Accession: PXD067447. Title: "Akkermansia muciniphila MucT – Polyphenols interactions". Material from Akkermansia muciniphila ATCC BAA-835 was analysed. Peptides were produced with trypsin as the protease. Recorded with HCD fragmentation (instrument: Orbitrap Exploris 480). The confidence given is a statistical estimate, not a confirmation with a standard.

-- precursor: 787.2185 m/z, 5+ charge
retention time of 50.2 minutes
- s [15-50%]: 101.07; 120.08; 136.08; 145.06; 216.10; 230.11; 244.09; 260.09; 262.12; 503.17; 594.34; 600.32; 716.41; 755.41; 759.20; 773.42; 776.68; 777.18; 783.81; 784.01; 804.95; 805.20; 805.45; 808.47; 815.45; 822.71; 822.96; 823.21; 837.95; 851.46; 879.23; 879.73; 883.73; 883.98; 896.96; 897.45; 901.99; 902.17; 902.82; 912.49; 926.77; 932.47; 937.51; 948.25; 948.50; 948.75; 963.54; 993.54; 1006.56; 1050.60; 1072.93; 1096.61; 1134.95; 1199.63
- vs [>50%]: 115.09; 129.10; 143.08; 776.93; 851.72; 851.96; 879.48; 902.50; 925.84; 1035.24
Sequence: AASGDQDALSQLAFIKVDWLKENPANVIETLKQYR
How sure: 99%
Mods: none; Elemental formula: C176H279N47O55; Intensity explained: 45%; Bonds covered: 18 of 34; Protein: Sel1 domain protein repeat-containing protein (Amuc_2163, B2UPU2); Protein positions: 176-210; Taxon: Akkermansia muciniphila; Precursor neutral mass: 3931.056 Da
Marked peaks: 101.07 -> Q immonium, 115.09 -> a2, 120.08 -> F immonium, 136.08 -> Y immonium, 143.08 -> b2, 216.10 -> internal-ASG, 230.11 -> b3, 260.09 -> internal-SGD, 594.34 -> y4, 716.41 -> y12²⁺, 773.42 -> y13²⁺, 783.81 -> prec-NH3⁵⁺, 784.01 -> prec-NH3⁵⁺ iso1, 808.47 -> y6, 815.45 -> y20³⁺, 837.95 -> y14²⁺, 901.99 -> y15²⁺, 902.17 -> y22³⁺, 902.50 -> y22³⁺ iso1, 925.84 -> y23³⁺, 937.51 -> y7, 963.54 -> y24³⁺, 1035.24 -> y26³⁺, 1050.60 -> y8, 1072.93 -> y27³⁺, 1096.61 -> y28³⁺, 1134.95 -> y29³⁺